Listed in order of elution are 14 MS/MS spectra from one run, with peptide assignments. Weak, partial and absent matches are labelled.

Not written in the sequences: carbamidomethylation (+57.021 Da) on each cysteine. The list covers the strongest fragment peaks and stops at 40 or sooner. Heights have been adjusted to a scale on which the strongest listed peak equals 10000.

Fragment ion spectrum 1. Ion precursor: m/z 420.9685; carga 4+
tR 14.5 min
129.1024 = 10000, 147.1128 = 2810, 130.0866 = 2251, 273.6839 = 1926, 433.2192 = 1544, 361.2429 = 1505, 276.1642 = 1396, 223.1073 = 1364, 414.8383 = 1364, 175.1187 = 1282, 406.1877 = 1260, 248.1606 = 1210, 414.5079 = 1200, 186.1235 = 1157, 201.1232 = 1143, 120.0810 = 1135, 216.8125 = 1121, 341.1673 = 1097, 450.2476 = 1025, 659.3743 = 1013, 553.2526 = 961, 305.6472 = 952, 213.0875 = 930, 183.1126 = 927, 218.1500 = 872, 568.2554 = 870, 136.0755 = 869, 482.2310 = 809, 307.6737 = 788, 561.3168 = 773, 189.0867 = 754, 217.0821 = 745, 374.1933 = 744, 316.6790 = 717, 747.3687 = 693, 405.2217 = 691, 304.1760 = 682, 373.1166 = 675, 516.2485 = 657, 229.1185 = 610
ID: unknown

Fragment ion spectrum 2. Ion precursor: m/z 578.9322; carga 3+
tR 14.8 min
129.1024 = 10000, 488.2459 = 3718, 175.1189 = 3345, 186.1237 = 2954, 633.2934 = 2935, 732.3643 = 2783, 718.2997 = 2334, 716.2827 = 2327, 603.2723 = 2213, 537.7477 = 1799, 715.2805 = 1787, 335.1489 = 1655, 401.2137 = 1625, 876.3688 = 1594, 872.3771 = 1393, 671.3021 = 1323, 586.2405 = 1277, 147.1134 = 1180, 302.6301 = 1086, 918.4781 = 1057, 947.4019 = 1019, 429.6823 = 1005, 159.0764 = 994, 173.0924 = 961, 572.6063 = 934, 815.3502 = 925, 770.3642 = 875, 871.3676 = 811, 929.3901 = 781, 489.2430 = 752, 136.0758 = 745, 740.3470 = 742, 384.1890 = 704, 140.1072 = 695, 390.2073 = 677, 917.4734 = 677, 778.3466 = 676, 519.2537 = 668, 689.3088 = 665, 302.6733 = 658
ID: EENTSELLWEAEER (50%)
Identified fragments:
* 175.1189 = y1
* 633.2934 = y5
Likely interfering peptide: RPCGDEVGKVNENTR (3+), giving y3 390.2073, y4 519.2537, b5 586.2405, b6 715.2805, y6 732.3643, b8 871.3676

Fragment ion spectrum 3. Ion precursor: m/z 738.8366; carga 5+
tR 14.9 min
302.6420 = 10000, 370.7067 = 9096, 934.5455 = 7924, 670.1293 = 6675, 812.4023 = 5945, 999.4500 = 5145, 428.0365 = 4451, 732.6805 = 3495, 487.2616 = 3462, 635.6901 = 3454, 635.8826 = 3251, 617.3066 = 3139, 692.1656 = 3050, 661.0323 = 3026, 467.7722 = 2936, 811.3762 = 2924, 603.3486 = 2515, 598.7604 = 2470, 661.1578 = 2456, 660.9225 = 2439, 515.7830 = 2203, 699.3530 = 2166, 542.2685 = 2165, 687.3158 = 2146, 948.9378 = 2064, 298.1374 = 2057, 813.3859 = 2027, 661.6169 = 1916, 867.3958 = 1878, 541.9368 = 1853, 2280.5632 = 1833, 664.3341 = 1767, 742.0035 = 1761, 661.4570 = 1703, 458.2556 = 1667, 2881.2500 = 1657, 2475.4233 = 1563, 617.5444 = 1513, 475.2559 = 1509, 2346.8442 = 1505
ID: unknown

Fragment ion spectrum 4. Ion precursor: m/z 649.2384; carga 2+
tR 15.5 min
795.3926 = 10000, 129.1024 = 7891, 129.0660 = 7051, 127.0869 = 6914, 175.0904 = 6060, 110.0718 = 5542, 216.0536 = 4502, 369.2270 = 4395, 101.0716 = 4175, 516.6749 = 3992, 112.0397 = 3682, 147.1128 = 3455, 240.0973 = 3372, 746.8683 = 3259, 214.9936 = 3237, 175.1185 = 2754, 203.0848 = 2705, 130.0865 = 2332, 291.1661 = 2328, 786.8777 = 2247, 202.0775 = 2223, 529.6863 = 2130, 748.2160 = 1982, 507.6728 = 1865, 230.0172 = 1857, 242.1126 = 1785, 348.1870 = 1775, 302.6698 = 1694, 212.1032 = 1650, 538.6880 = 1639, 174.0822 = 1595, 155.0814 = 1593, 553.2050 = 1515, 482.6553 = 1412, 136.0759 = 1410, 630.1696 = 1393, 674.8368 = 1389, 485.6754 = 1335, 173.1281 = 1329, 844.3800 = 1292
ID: no confident match

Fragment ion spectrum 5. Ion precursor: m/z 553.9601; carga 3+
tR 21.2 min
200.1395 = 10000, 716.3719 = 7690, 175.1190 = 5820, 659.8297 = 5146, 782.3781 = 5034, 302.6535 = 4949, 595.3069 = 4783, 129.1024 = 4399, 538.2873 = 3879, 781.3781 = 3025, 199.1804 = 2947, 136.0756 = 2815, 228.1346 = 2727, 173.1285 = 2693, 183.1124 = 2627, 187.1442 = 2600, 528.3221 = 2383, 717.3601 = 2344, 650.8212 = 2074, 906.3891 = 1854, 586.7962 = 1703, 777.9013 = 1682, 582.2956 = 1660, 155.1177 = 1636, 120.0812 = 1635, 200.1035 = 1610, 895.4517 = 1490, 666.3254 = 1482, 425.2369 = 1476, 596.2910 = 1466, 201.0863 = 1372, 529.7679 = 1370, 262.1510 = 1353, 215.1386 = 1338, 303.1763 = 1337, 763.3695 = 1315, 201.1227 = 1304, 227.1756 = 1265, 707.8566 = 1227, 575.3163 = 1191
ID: NLIENPEKENFRR picked at isotope +1 (90%)
Identified fragments:
* 200.1395 = a2
* 716.3719 = y11++
* 175.1190 = y1
* 659.8297 = y10++
* 595.3069 = y9++
* 538.2873 = y8++
* 199.1804 = internal LI-CO
* 228.1346 = b2
* 650.8212 = y10-H2O++
* 586.7962 = y9-NH3++
* 120.0812 = Imm-F
* 425.2369 = y6++
* 529.7679 = y8-NH3++
* 227.1756 = internal LI
* 707.8566 = y11-NH3++

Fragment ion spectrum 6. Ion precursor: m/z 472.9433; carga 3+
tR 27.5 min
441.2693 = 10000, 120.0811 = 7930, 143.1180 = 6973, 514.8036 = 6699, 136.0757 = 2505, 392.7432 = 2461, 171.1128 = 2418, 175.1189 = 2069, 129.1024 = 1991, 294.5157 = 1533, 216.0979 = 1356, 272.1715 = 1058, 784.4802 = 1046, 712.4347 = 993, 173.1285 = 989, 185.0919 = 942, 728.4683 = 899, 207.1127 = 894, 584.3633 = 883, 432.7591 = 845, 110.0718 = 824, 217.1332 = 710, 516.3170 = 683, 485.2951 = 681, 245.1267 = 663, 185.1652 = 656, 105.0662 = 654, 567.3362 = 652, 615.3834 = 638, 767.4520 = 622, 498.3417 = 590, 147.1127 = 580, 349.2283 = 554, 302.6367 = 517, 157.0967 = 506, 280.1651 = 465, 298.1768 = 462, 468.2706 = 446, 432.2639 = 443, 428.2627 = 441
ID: none found

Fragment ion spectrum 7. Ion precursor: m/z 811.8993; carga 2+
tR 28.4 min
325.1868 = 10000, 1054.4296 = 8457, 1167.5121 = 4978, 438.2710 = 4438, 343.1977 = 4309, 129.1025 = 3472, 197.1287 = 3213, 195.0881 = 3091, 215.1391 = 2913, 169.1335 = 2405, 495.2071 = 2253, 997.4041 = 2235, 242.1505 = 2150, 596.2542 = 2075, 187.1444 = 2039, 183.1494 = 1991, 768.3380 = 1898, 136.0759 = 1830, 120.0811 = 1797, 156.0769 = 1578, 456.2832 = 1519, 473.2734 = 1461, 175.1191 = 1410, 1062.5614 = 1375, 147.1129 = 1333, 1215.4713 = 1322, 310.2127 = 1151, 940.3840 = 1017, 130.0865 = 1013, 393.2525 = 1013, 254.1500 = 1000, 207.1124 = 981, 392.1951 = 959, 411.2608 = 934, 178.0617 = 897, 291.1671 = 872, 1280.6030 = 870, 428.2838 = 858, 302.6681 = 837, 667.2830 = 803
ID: IQTIM(+15.99)ESFSFTFR (65%)
Identified fragments:
* 325.1868 = b3-H2O
* 1167.5121 = y9
* 438.2710 = b4-H2O
* 343.1977 = b3
* 242.1505 = b2
* 120.0811 = Imm-F
* 456.2832 = b4
* 175.1191 = y1
* 1280.6030 = y10

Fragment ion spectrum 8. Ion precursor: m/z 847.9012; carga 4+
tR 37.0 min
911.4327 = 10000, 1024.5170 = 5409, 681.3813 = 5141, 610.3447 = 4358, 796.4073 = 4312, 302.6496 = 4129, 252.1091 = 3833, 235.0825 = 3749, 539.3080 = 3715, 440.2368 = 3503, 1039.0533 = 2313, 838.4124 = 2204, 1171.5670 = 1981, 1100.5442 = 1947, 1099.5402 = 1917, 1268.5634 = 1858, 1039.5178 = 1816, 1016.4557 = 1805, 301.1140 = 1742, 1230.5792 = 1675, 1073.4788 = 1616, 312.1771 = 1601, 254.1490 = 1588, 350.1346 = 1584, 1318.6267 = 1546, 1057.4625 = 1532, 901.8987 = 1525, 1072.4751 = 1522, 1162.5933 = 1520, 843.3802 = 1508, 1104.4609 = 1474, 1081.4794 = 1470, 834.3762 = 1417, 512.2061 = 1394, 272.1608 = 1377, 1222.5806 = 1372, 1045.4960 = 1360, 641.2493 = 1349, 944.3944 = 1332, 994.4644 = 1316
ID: unassigned

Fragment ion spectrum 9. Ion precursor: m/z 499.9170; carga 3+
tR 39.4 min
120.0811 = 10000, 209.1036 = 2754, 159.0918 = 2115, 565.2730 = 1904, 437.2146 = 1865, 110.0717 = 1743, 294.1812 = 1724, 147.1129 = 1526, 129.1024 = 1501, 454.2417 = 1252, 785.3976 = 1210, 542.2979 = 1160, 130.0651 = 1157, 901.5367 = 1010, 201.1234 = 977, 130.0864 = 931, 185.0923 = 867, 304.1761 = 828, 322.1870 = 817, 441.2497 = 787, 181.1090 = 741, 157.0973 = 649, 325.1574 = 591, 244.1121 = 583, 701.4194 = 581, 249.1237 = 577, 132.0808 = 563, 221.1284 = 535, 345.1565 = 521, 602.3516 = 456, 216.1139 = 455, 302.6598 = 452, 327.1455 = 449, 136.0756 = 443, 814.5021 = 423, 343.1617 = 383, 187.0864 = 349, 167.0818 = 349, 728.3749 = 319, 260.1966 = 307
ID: HAIDQFGWTFFK picked at isotope +1 (90%)
Identified fragments:
* 120.0811 = Imm-F
* 209.1036 = b2
* 159.0918 = Imm-W
* 565.2730 = b5
* 437.2146 = b4
* 110.0717 = Imm-H
* 294.1812 = y2
* 147.1129 = y1
* 129.1024 = y1-H2O
* 785.3976 = y6
* 542.2979 = y4
* 130.0864 = y1-NH3
* 304.1761 = b3-H2O
* 322.1870 = b3
* 441.2497 = y3
* 181.1090 = a2
* 249.1237 = internal TF
* 221.1284 = y3++
* 345.1565 = internal GWT
* 327.1455 = internal GWT-H2O
* 728.3749 = y5

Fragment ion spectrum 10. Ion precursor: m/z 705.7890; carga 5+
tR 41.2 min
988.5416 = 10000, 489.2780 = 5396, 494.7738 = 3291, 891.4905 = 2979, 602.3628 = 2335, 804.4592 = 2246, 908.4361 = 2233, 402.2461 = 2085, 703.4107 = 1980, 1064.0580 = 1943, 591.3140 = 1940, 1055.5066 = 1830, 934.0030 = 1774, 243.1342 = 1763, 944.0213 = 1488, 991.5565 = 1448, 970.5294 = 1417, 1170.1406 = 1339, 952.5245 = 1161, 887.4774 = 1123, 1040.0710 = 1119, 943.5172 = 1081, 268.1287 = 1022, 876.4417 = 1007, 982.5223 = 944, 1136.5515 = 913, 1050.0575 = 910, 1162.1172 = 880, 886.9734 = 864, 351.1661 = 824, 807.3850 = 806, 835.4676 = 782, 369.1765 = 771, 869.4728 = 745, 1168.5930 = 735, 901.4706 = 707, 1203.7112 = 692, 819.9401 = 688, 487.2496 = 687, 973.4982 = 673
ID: no reliable match

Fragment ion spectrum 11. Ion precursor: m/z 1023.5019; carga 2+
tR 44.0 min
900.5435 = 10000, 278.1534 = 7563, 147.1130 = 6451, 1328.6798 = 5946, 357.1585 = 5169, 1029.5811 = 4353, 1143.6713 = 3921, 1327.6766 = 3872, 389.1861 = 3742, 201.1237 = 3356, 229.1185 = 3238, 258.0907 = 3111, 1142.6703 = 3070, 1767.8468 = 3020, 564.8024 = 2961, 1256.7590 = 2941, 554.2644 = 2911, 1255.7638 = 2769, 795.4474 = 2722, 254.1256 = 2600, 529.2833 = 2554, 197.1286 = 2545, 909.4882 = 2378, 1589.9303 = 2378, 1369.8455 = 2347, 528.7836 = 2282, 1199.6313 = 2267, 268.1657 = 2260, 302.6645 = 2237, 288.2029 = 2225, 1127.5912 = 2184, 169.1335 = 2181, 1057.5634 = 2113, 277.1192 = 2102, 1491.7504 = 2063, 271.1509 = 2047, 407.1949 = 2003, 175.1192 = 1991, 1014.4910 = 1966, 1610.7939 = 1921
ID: not identified

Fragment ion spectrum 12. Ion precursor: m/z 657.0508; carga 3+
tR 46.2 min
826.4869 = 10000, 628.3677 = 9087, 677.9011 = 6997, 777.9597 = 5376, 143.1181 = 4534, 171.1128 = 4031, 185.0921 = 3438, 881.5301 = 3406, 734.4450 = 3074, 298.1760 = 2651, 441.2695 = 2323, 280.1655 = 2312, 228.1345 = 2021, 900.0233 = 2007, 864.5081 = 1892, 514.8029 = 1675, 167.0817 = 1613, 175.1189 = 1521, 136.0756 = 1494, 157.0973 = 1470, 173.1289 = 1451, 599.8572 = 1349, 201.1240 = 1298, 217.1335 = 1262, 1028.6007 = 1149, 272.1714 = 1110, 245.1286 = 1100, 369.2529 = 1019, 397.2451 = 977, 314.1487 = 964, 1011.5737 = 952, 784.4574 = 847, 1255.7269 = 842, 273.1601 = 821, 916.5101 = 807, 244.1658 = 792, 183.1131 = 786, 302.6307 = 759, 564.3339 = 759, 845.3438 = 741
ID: none found

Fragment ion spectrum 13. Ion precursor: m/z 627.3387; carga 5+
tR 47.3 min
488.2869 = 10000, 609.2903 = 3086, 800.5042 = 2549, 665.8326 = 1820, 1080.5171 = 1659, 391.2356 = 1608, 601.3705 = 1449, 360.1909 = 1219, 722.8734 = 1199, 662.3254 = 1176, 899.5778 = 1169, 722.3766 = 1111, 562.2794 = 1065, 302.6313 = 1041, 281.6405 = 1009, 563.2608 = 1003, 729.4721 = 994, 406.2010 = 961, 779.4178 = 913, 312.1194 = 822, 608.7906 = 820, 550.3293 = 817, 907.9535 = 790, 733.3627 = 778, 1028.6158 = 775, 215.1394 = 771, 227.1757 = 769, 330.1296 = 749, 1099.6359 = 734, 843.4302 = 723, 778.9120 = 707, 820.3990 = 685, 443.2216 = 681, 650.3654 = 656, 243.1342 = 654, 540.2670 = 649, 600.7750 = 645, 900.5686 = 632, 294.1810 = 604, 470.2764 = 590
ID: no confident match

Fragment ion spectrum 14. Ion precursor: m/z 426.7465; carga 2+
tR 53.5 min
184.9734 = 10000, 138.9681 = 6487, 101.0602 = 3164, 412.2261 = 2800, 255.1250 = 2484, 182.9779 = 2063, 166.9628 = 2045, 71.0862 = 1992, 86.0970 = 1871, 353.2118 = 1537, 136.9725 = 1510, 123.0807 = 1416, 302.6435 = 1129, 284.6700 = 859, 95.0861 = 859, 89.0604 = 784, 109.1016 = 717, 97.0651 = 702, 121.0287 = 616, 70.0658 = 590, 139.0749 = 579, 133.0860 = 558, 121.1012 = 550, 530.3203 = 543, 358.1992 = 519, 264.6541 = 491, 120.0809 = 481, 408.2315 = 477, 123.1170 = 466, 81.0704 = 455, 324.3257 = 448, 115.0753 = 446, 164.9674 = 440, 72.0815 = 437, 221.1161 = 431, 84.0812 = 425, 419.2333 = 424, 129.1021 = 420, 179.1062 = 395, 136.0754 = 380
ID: no confident match

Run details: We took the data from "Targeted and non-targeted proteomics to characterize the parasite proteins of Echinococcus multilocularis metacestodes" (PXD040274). The sample under study is from Echinococcus multilocularis. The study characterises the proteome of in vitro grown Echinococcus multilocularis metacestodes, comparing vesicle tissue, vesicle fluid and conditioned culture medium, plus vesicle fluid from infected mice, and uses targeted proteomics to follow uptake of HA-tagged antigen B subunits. Recorded for this sample: material: metacestode vesicle tissue; method: nanoLC C18, Q Exactive, data-dependent label-free. Digestion was done with trypsin. The fragmentation method was HCD.